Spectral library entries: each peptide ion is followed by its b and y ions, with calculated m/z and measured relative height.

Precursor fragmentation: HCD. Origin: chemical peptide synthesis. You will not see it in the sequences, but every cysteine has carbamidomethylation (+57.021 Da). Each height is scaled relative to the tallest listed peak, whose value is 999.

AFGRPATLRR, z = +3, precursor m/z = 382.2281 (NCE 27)
(814.457 : 53) b(8) | (713.442 : 79) y(6) | (701.373 : 53) b(7) | (600.325 : 26) b(6) | (545.352 : 26) y(4) | (537.320 : 841) y(9)++ | (485.783 : 315) b(9)++ | (463.786 : 999) y(8)++ | (444.304 : 53) y(3) | (432.235 : 79) b(4)
(357.224 : 447) y(6)++ | (331.220 : 26) y(2) | (273.180 : 26) y(4)++ | (222.656 : 53) y(3)++ | (219.113 : 158) b(2) | (175.119 : 631) y(1)

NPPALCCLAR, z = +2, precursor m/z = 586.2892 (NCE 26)
(960.475 : 839) y(8) | (863.423 : 140) y(7) | (792.385 : 140) y(6) | (679.301 : 170) y(5) | (529.268 : 999) y(9)++ | (519.271 : 40) y(4) | (493.277 : 20) b(5) | (480.741 : 629) y(8)++ | (396.696 : 20) y(6)++ | (380.193 : 30) b(4)
(359.240 : 10) y(3) | (340.154 : 40) y(5)++ | (309.156 : 40) b(3) | (246.156 : 30) y(2) | (212.103 : 170) b(2) | (175.119 : 30) y(1)

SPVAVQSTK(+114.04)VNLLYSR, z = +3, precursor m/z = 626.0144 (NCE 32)
(1422.770 : 70) y(11) | (1294.711 : 220) y(10) | (1207.679 : 100) y(9) | (1111.611 : 40) b(10) | (1106.632 : 150) y(8) | (1012.542 : 30) b(9) | (864.494 : 509) y(7) | (846.476 : 50) y(14)++ | (796.941 : 60) y(13)++ | (770.404 : 40) b(8)
(765.425 : 999) y(6) | (761.423 : 60) y(12)++ | (711.889 : 50) y(11)++ | (669.357 : 60) b(7) | (651.382 : 400) y(5) | (647.859 : 50) y(10)++ | (613.330 : 40) b(11)++ | (604.343 : 30) y(9)++ | (582.325 : 110) b(6) | (553.819 : 70) y(8)++
(538.298 : 669) y(4) | (454.266 : 220) b(5) | (425.214 : 470) y(3) | (355.198 : 440) b(4) | (284.160 : 250) b(3) | (262.151 : 140) y(2) | (185.092 : 330) b(2) | (175.119 : 150) y(1)